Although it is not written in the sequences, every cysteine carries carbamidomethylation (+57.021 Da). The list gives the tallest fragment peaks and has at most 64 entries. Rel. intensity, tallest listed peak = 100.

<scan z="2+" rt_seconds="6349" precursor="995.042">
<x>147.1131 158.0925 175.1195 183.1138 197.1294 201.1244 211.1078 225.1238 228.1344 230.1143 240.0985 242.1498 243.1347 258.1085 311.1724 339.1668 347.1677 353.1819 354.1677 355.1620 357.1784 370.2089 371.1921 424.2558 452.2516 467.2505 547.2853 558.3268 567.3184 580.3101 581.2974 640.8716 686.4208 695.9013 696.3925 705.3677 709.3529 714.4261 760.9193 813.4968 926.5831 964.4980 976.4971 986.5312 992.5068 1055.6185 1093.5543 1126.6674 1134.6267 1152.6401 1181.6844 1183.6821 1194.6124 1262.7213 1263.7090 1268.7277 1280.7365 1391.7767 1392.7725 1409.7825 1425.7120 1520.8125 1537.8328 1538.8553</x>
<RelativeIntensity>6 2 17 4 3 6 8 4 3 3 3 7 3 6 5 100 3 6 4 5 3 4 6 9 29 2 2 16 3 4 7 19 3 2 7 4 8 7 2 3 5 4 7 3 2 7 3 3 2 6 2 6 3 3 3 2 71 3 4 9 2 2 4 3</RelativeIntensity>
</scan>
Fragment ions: {"b3-17": 339.1668, "b4-17": 452.2516, "y6": 558.3268, "b2-17": 211.1078, "y1": 147.1131, "internal QLQ": 370.2089, "b5-17": 580.3101, "y7": 686.4208, "b2": 228.1344, "prec-17^2": 986.5312, "y15": 1520.8125, "y15^2": 760.9193}
Shortlist:
1. QVQLQQSGAELVKPGASVK plus a sodium ion in place of a proton (+21.982 Da), site not determined (prob. 40%)
2. something unlisted (prob. 60%)
Neutral mass: 1988.069 Da

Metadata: Digestion of the proteins employed trypsin. Which instrument and fragmentation? Q Exactive HF and HCD.